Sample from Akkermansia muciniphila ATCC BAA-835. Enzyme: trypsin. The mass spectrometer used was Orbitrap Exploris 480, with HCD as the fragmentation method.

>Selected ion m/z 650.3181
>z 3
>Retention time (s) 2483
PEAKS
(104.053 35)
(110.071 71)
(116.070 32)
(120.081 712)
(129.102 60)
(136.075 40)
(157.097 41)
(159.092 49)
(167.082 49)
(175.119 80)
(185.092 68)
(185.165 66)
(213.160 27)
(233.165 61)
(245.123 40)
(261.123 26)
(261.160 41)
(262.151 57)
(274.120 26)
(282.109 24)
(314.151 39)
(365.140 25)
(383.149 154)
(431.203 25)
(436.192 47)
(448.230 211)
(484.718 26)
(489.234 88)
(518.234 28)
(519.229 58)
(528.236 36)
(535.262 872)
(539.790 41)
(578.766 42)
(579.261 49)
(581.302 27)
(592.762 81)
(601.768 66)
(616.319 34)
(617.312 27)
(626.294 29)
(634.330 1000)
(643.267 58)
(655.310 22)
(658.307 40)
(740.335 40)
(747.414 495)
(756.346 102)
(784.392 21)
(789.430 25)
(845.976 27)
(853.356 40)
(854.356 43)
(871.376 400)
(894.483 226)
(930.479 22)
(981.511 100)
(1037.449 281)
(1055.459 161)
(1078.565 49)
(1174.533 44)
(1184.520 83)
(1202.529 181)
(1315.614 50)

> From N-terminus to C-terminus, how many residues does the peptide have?
The peptide has 16 residues.

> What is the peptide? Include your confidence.
MNHPYLDPSFLVSWSR
P(correct): 0.99
Also possible: none found

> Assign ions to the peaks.
- 175.119: y1
- 262.151: y2
- 448.230: y3
- 535.262: y4
- 634.330: y5
- 747.414: y6
- 894.483: y7
- 981.511: y8
- 1078.565: y9
- 539.790: y9++
- 383.149: b3
- 643.267: b5
- 756.346: b6
- 871.376: b7
- 436.192: b7++
- 484.718: b8++
- 1055.459: b9
- 528.236: b9++
- 1202.529: b10
- 601.768: b10++
- 1315.614: b11
- 658.307: b11++
- 245.123: y2-NH3
- 431.203: y3-NH3
- 518.234: y4-NH3
- 616.319: y5-H2O
- 365.140: b3-H2O
- 854.356: b7-NH3
- 1037.449: b9-H2O
- 519.229: b9-H2O++
- 1184.520: b10-H2O
- 592.762: b10-H2O++
- 1174.533: a10
- 157.097: internal PS-CO
- 167.082: internal PS-H2O
- 185.092: internal PS
- 185.165: internal LV-CO
- 213.160: internal LV
- 233.165: internal FL-CO
- 261.123: internal PY
- 261.160: internal FL
- 274.120: internal SW
- 489.234: internal PYLD
- 104.053: immonium M
- 110.071: immonium H
- 120.081: immonium F
- 136.075: immonium Y
- 159.092: immonium W

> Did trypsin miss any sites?
No missed cleavages.

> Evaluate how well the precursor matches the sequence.
m/z (calc) = 650.3173; error = +1.2 ppm.

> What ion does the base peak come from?
m/z 634.330 represents y5, namely the last 5 residues (VSWSR), charge 1+.